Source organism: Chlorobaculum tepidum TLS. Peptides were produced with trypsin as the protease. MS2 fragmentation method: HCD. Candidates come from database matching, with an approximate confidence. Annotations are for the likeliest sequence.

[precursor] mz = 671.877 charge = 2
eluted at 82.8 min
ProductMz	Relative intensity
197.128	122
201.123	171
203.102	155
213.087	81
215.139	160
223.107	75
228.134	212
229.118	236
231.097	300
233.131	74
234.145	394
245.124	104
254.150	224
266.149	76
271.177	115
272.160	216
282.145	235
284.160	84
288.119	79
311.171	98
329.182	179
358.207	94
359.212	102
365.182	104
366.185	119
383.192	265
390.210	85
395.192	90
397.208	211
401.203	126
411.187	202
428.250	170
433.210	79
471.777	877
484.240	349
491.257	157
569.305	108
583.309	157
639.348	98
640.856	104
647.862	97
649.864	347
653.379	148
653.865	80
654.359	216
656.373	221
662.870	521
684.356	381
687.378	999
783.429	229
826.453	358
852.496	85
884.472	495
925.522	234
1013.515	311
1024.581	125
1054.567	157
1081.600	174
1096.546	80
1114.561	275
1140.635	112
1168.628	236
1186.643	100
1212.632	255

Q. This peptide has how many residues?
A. 13 residues.

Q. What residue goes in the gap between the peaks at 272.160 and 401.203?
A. Gap: 129.043 | Match: glutamate (E) | Residue mass: 129.043

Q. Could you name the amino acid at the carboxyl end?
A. Arginine, i.e. R.

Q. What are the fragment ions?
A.
390.210 → y4
491.257 → y5
687.378 → y7
471.777 → y9^2
272.160 → b3
401.203 → b4
656.373 → b6
852.496 → b8
1024.581 → b10
1081.600 → b11
1168.628 → b12
245.124 → y2-NH3
826.453 → y8-NH3
925.522 → y9-NH3
1054.567 → y10-NH3
1212.632 → y12-NH3
254.150 → b3-H2O
383.192 → b4-H2O
639.348 → b6-NH3
1140.635 → a12
662.870 → precursor-H2O^2
197.128 → internal-PV
201.123 → internal-VT
203.102 → internal-TE-CO
213.087 → internal-TE-H2O
229.118 → internal-EV
231.097 → internal-TE
288.119 → internal-GTE
329.182 → internal-VTAG

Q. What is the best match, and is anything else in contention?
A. {"LGTEVRPVTAGSR": "99%"}

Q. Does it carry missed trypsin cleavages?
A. No.

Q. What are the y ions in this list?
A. y4, y5, y7 and y9.

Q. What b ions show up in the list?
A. b3, b4, b6, b8, b10, b11 and b12.

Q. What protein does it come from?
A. Tryptophan synthase beta chain (trpB-1, Q8KF11), residues 160 to 172.